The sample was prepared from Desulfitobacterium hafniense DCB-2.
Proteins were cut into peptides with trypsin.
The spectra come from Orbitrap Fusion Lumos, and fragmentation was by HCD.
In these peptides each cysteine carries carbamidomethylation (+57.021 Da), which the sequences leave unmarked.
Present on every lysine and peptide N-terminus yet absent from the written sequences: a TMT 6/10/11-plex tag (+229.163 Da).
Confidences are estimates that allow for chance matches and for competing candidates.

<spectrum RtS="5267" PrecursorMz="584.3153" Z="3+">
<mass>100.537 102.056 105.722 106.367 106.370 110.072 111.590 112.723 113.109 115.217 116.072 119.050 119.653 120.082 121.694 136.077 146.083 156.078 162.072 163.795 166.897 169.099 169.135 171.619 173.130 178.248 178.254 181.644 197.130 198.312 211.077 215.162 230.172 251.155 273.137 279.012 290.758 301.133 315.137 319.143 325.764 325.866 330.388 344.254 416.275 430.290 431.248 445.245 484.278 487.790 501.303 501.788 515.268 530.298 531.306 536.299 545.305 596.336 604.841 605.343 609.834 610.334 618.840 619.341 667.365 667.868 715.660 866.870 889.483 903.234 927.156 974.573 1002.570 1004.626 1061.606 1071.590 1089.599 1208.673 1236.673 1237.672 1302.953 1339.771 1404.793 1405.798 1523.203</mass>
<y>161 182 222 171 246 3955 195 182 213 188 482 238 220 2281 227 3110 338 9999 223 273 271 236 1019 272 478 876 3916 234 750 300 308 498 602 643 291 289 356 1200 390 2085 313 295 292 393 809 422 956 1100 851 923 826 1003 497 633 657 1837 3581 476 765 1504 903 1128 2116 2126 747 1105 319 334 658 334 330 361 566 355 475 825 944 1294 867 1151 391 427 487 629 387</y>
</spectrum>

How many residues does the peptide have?
Residues: 13.

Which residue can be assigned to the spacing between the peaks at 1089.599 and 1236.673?
Spacing 147.074 -> phenylalanine (F), residue mass 147.068.

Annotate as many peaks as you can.
110.072,imm H
120.082,imm F
136.077,imm Y
156.078,y1
169.135,internal PV-CO
197.130,internal PV
230.172,intact tag
251.155,b2^2
301.133,y2-H2O
319.143,y2
445.245,b6^2
484.278,b2-NH3
501.303,b2
501.788,b7^2
515.268,y4
536.299,b8-H2O^2
545.305,b8^2
609.834,b9-H2O^2
610.334,b9-H2O^2+i
618.840,b9^2
619.341,b9^2+i
667.365,b10^2
667.868,b10^2+i
889.483,b6
974.573,a7
1002.570,b7
1061.606,a8
1071.590,b8-H2O
1089.599,b8
1208.673,a9
1236.673,b9
1237.672,b9+i

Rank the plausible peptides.
1. RDPYGAISFPVYH	99%

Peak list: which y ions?
y1, y2 and y4.

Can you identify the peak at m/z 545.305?
m/z 545.305 represents b8^2, namely the first 8 residues (RDPYGAIS), charge 2+.